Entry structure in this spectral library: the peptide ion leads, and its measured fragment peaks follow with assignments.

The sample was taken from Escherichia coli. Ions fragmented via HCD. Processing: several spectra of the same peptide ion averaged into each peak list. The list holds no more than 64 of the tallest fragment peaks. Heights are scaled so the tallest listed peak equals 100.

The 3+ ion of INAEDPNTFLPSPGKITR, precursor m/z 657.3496
855.512 (rel. 100) = y8+
714.409 (rel. 26) = y13++
228.136 (rel. 25) = b2+
968.596 (rel. 20) = y9+
671.426 (rel. 13) = y6+
1115.667 (rel. 11) = y10+
212.104 (rel. 9) = internal PN
183.114 (rel. 9)
313.153 (rel. 8) = internal PNT
871.964 (rel. 7) = y16++
211.109 (rel. 7) = b2-NH3+
336.216 (rel. 7) = y6++
299.173 (rel. 7) = b3+
428.261 (rel. 7) = y8++
534.300 (rel. 6)
771.923 (rel. 6) = y14++
186.089 (rel. 6) = internal NA
460.222 (rel. 6) = internal PNTF
1216.714 (rel. 5) = y11+
758.458 (rel. 5) = y7+
705.900 (rel. 5) = y13-NH3++
383.194 (rel. 5)
175.120 (rel. 5) = y1+
928.987 (rel. 5) = y17++
200.141 (rel. 5) = a2+
295.142 (rel. 5) = internal PNT-H2O
1067.593 (rel. 4)
158.094 (rel. 4) = y1-NH3+
688.336 (rel. 4)
705.406 (rel. 4) = y13-H2O++
836.448 (rel. 3) = y15++
1427.812 (rel. 3) = y13+
136.077 (rel. 3)
254.152 (rel. 3)
442.211 (rel. 3)
219.151 (rel. 3)
1002.462 (rel. 3) = b9+
215.141 (rel. 3) = internal IT
545.314 (rel. 3)
484.802 (rel. 3) = y9++
985.438 (rel. 3) = b9-NH3+
557.232 (rel. 3)
428.190 (rel. 3)
430.160 (rel. 3) = internal NAED
173.093 (rel. 3)
314.173 (rel. 2)
316.116 (rel. 2) = internal AED
243.136 (rel. 2)
970.590 (rel. 2)
775.331 (rel. 2)
315.132 (rel. 2) = internal NAE
213.088 (rel. 2) = internal DP
389.254 (rel. 2) = y3+
543.244 (rel. 2) = b5+
888.417 (rel. 2)
1213.654 (rel. 2)
410.169 (rel. 2)
630.344 (rel. 2)
575.249 (rel. 2)
837.376 (rel. 2) = b8-H2O+
1330.761 (rel. 2) = y12+
157.098 (rel. 2)
432.228 (rel. 2)
838.496 (rel. 2)
Estimated confidence: high, 99%